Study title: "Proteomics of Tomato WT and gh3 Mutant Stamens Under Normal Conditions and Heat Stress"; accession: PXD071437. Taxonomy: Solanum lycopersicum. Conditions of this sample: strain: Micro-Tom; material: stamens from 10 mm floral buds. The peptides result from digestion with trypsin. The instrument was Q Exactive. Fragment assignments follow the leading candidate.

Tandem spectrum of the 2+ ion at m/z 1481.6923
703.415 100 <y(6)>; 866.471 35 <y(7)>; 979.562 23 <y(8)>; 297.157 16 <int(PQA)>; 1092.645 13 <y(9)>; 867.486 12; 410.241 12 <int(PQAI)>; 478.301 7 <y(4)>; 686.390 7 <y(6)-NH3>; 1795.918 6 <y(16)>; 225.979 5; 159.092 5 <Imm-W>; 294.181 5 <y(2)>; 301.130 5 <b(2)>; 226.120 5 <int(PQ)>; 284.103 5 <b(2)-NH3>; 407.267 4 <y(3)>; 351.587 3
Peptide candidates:
1) WNYDGSSTGQASGEDSEVILYPQAIFK (high, 90%)
Formula: C132H192N32O46
Error: +1.1 ppm
Bonds covered: 9 of 26
Taxon: Solanum lycopersicum
Measured neutral mass: 2961.370 Da